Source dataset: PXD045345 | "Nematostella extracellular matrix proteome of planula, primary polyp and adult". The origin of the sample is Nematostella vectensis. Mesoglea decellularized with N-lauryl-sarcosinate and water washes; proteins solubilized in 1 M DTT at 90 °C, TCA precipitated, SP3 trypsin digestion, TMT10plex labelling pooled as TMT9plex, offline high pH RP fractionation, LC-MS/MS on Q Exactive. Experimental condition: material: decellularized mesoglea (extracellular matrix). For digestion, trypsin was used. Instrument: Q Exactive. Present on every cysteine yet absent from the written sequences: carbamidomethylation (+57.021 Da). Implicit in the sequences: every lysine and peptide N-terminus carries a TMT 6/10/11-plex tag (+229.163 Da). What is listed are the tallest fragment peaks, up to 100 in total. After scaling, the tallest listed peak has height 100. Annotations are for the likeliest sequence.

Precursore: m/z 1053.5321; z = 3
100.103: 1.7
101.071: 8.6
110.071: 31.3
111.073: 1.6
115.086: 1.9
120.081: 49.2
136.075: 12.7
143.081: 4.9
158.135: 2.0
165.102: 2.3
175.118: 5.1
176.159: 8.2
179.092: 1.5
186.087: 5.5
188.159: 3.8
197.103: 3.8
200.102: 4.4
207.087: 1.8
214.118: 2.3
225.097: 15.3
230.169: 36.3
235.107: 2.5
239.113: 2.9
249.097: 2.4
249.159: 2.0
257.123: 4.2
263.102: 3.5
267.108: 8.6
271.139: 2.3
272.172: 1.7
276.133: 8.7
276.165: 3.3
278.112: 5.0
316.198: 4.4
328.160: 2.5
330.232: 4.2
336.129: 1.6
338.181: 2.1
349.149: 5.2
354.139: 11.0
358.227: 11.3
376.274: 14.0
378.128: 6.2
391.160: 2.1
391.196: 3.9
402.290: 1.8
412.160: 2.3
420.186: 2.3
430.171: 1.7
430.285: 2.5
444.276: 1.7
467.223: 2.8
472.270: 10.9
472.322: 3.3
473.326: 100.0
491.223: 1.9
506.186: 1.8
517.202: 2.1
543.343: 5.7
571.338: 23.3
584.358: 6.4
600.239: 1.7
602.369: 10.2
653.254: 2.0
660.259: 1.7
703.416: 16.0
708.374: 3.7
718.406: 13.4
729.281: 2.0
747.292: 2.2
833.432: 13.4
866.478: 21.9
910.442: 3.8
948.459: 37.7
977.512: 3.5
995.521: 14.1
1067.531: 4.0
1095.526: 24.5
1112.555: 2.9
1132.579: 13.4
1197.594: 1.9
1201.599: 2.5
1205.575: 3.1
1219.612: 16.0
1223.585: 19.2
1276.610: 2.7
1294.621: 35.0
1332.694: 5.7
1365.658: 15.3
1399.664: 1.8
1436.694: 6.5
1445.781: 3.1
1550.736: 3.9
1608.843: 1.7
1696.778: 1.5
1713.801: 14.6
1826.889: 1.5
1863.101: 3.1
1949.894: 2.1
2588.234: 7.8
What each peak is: y1 +K 376.274, y2 +P 473.326, y3 +E 602.369, y4 +T 703.416, y5 +Y 866.478, y6 +E 995.521, y7 +H 1132.579, y8 +S 1219.612, y9 +I 1332.694, y10 +L 1445.781, y11 +Y 1608.843, y20 2588.234, b1 +Q 358.227, b2 +N 472.270, b3 +V 571.338, b4 +F 718.406, b5 +D 833.432, b6 +D 948.459, b7 +F 1095.526, b8 +Q 1223.585, b9 +A 1294.621, b10 +A 1365.658, b11 +A 1436.694, b12 +N 1550.736, b13 +Y 1713.801, b14 +L 1826.889, y3-H2O 584.358, y6-H2O 977.512, y8-H2O 1201.599, b8-H2O 1205.575, b9-H2O 1276.610, b13-NH3 1696.778, a1 330.232, a2 444.276, a3 543.343, a7 1067.531, internal AA-CO 115.086, internal AA 143.081, internal AN 186.087, internal SH-CO 197.103, internal QA 200.102, internal SH-H2O 207.087, internal NV 214.118, internal SH 225.097, internal FD-CO 235.107, internal HE-CO 239.113, internal HE-H2O 249.097, internal AAN 257.123, internal FD 263.102, internal HE 267.108, internal QAA 271.139, internal FQ 276.133, internal NY 278.112, internal AAAN 328.160, internal SHE-H2O 336.129, internal ISH 338.181, internal ANY 349.149, internal SHE 354.139, internal FDD 378.128, internal DFQ 391.160, internal NYL 391.196, internal HEY-H2O 412.160, internal AANY 420.186, internal HEY 430.171, internal ISHE 467.223, internal DDFQ 506.186, internal SHEY 517.202, immonium Q 101.071, immonium H 110.071, immonium F 120.081, immonium Y 136.075, cleaved tag 230.169, immonium H 13C 111.073
Best hit: QNVFDDFQAAANYLISHEYTEPK
P(correct): 99%
Could also be: none
Formula: C138[13C]8H214N32[15N]2O44
Mass error: -0.6 ppm
Bond coverage: 22 of 22
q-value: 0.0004
Species: Nematostella vectensis
Observed mass: 3157.574 Da